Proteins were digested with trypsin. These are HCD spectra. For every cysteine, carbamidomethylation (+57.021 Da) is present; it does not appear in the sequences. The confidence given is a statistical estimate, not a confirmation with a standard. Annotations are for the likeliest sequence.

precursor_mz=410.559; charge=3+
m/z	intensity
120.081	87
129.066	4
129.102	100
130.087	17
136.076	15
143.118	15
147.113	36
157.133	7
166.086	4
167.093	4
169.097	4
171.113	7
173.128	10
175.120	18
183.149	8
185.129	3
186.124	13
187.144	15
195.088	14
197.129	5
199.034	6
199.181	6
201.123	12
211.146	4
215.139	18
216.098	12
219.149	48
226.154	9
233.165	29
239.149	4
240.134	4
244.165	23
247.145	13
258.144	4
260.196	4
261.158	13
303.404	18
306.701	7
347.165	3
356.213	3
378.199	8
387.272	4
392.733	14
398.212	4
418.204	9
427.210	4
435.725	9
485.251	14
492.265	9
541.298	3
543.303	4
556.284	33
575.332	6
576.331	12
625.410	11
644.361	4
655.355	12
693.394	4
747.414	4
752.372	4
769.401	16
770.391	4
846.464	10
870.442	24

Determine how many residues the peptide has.
Residue count: 12.

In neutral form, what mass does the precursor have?
(m/z − 1.00728) × 3 = 1228.655 Da.

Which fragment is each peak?
147.113 -> y(1) +K; 261.158 -> y(3) +GG; 398.212 -> y(4) +H; 485.251 -> y(5) +S; 556.284 -> y(6) +A; 655.355 -> y(7) +V; 769.401 -> y(8) +N; 870.442 -> y(9) +T; 435.725 -> y(9)++; 492.265 -> y(10)++ +I; 247.145 -> b(2) +VF; 129.102 -> y(1)-H2O; 130.087 -> y(1)-NH3; 186.124 -> y(2)-H2O; 752.372 -> y(8)-NH3; 427.210 -> y(9)-NH3++; 219.149 -> a(2); 143.118 -> int(VA-CO); 167.093 -> int(HG-CO); 171.113 -> int(VA); 187.144 -> int(IT-CO); 195.088 -> int(HG); 197.129 -> int(IT-H2O); 215.139 -> int(IT); 216.098 -> int(TN); 240.134 -> int(VAS-H2O); 258.144 -> int(VAS); 120.081 -> imm(F)

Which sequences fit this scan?
VFITNVASHGGK
Chance of being right: 99%

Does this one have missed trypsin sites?
Zero.

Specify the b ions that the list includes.
b2.

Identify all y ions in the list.
y1, y3, y4, y5, y6, y7, y8, y9 and y10.

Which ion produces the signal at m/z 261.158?
m/z 261.158 is y(3): the last 3 residues (GGK), charge 1+.